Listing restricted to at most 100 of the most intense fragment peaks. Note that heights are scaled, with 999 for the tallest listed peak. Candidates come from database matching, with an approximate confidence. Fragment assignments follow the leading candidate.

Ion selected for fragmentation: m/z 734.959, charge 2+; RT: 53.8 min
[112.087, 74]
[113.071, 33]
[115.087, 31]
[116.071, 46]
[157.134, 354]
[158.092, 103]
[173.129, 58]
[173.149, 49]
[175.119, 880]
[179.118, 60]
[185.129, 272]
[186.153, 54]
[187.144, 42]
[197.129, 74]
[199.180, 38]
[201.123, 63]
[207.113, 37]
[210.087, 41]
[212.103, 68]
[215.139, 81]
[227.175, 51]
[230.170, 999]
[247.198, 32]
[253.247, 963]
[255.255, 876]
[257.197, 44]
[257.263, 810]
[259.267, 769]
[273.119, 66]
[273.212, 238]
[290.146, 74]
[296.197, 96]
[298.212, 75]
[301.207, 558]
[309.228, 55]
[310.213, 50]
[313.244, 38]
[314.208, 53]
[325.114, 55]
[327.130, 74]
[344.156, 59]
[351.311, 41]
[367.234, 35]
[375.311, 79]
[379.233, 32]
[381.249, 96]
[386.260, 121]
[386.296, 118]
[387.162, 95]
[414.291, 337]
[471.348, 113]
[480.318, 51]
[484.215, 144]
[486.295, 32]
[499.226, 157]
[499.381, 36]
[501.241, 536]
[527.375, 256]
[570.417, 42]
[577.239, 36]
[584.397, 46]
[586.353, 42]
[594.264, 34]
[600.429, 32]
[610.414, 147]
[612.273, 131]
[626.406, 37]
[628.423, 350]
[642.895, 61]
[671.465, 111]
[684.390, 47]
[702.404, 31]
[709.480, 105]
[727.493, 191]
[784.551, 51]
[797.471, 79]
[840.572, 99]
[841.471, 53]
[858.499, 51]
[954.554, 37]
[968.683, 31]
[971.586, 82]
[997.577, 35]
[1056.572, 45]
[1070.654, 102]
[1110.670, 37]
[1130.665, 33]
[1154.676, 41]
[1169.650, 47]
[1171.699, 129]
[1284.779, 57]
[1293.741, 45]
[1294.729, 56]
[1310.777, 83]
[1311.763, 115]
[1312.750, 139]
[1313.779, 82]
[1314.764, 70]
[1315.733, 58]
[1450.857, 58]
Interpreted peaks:
175.119  y1 +R
290.146  y2 +D
501.241  y4 +PN
858.499  y5 +K(tmt)
971.586  y6 +L
486.295  y6++
1070.654  y7 +V
1171.699  y8 +T
586.353  y8++
1284.779  y9 +L
642.895  y9++
185.129  b2 +AI
298.212  b3 +L
158.092  y1-NH3
273.119  y2-NH3
387.162  y3-NH3
484.215  y4-NH3
841.471  y5-NH3
954.554  y6-NH3
1154.676  y8-NH3
381.249  b4-H2O
480.318  b5-H2O
157.134  a2
296.197  LTV-H2O internal
314.208  LTV internal
327.130  PND internal
570.417  VLK(tmt) internal
671.465  TVLK(tmt) internal
684.390  K(tmt)PND internal
112.087  Imm-R-NH3
230.170  cleaved tag
Plausible peptides: {"AILTVLK(tmt)PNDR": "99%"}
Modifications: a TMT 6/10/11-plex tag on K7; Theoretical neutral mass: 1467.8976 Da; Share of listed intensity explained: 35%; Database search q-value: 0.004; Neutral mass: 1467.903 Da; Order not fixed by the main ion series: A1-I2, P8-N9

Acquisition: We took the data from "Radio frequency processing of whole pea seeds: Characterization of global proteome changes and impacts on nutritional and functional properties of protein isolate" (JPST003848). Material from Lathyrus oleraceus subsp. oleraceus was analysed. Experimental condition: material: seed protein isolate. Protease: trypsin. The data come from Q Exactive.